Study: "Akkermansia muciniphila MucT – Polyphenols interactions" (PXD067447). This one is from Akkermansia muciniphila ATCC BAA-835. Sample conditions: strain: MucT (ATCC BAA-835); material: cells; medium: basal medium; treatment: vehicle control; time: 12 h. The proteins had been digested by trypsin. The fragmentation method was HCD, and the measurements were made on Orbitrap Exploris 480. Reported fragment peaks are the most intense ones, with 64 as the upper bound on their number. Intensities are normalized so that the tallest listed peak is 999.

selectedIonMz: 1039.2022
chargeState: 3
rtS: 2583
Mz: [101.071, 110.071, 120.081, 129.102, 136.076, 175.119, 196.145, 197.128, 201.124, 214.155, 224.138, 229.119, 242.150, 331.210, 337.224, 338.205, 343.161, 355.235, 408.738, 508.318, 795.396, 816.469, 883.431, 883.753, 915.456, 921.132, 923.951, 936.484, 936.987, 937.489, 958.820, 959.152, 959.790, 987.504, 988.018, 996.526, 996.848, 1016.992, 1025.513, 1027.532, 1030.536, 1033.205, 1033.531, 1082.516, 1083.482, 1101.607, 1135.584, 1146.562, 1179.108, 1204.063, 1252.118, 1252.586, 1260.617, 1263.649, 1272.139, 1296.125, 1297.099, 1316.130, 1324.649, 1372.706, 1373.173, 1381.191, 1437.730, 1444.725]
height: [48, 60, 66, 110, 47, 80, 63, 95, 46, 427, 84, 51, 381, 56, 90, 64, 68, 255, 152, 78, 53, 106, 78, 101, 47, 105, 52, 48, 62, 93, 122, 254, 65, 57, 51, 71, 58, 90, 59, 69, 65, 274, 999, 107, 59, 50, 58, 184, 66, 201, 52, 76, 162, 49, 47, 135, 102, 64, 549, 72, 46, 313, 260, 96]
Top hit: QIILGAIDKMWQEHLYNMDSLREGVR
Assignment confidence: confident
PTMs: none
Matched intensity: 75%
Backbone bonds with an ion: 15 of 25
Source protein: Protein translocase subunit SecA (secA, B2UPV6)
Protein positions: 907-932
Taxon: Akkermansia muciniphila
Order not shown by the fragments: Q1-I2, Q12-E13, H14-N17, M18-D19, S20-E23, G24-V25
Marked peaks:
1033.531  precursor-NH3^3
1324.649  y22^2
214.155  a2
242.150  b2
1381.191  y23^2
1033.205  precursor-H2O^3
1437.730  y24^2
355.235  b3
959.152  y24^3 isotope
1204.063  y19^2
1146.562  y18^2
1260.617  y20^2
408.738  y7^2
1296.125  y21^2
958.820  y24^3
1082.516  y17^2
816.469  y7
921.132  y23^3
1016.992  y16^2
337.224  b3-H2O
224.138  b2-H2O
175.119  y1
508.318  b5-NH3
1027.532  b17^2
338.205  b3-NH3
1316.130  y22-NH3^2
110.071  H immonium
331.210  y3
795.396  y13^2
923.951  y15^2
1252.118  y20-NH3^2
229.119  int(ID)
101.071  a1
136.076  Y immonium
201.124  int(SL)